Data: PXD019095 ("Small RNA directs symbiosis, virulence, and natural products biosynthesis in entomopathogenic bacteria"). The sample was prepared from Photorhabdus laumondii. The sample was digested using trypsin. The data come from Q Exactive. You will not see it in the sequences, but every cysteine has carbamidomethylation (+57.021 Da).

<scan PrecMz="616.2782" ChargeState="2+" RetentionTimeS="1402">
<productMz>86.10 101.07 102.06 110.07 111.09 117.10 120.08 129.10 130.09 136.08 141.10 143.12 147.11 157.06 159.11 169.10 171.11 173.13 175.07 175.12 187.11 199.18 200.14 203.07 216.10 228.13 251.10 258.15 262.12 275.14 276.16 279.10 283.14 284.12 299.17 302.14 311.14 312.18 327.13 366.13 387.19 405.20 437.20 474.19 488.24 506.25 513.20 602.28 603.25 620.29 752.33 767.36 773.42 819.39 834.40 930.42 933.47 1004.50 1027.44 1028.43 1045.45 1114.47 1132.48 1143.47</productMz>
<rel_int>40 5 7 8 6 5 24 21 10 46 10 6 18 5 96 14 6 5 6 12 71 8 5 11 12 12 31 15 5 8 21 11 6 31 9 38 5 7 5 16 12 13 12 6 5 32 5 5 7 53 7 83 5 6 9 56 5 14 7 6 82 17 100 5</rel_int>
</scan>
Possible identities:
1) VSDYFNTEEK	0.99
Modifications: none | Calculated monoisotopic mass: 1230.5404 Da | Precursor error: +1.1 ppm | Source protein: Efflux pump membrane transporter (GPY51_11160, A0A6L9JKQ3) | Protein positions: 593-602 | Taxon: Photorhabdus laumondii | Observed mass: 1230.542 Da | Order not fixed by the main ion series: none
What each peak is: 1132.48 -> y9, 159.11 -> a2, 767.36 -> y6, 1045.45 -> y8, 187.11 -> b2, 930.42 -> y7, 620.29 -> y5, 136.08 -> Imm-Y, 302.14 -> b3, 506.25 -> y4, 284.12 -> b3-18, 251.10 -> DY-28 internal, 120.08 -> Imm-F, 129.10 -> y1-18, 276.16 -> y2, 147.11 -> y1, 1114.47 -> y9-18, 366.13 -> SDY internal, 258.15 -> y2-18, 169.10 -> b2-18, 405.20 -> y3, 387.19 -> y3-18, 216.10 -> NT internal, 279.10 -> DY internal, 203.07 -> SD internal, 130.09 -> y1-17, 102.06 -> Imm-E, 1027.44 -> y8-18, 283.14 -> YF-28 internal, 474.19 -> NTEE internal, 1028.43 -> y8-17, 175.07 -> SD-28 internal, 602.28 -> y5-18, 262.12 -> FN internal, 311.14 -> YF internal, 513.20 -> SDYF internal, 488.24 -> y4-18